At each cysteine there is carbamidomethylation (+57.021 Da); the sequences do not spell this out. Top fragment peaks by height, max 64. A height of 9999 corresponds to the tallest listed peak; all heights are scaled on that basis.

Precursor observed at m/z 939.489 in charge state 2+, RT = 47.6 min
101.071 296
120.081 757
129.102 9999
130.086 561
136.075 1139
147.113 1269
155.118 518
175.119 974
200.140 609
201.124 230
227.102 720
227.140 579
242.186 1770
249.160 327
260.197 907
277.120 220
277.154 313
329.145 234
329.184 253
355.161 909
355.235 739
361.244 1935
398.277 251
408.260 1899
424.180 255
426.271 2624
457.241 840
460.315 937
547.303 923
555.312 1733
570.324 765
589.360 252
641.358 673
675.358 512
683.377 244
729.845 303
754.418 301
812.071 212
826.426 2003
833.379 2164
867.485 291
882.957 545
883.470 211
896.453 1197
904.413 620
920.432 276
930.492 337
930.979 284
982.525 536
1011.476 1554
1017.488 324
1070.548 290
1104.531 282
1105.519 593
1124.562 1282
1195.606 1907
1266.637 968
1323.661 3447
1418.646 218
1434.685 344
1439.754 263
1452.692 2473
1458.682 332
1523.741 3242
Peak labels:
120.081,F immonium
129.102,y1-H2O
130.086,y1-NH3
147.113,y1
200.140,int(KA)
201.124,int(VT)
227.140,b2
242.186,y2-H2O
260.197,y2
277.120,int(FE)
329.145,int(AEGA)
329.184,int(KAE)
355.235,b3
361.244,y3
398.277,a4
408.260,b4-H2O
426.271,b4
460.315,y4
555.312,b5
589.360,y5
683.377,b7
754.418,b8
826.426,y15^2
867.485,b9
882.957,y16^2
896.453,y7
930.492,prec-H2O^2
930.979,prec-NH3^2
982.525,b10
1011.476,y8
1124.562,y9
1195.606,y10
1266.637,y11
1323.661,y12
1418.646,b13
1434.685,y13-H2O
1452.692,y13
1523.741,y14
Call: (+42.01)-ALKAEGAALDCFEVTLK [0.99]
Modifications: acetylation on the N-terminus; Elemental formula: C83H136N20O27S; Calculated monoisotopic mass: 1876.9605 Da; Neutral mass: 1876.963 Da

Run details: The biological source of the sample is Homo sapiens. FLAG-OTUB1 immunoprecipitation (anti-FLAG M2 agarose) from HEK293 lysates, bead washes, digestion; LC-MS/MS on Q Exactive, MaxQuant search against human UniProt with hydroxylation/oxidation as variable modifications. Sample details: strain: HEK293; material: cells; extract: anti-FLAG immunoprecipitate. Protease: trypsin. Fragmentation by HCD.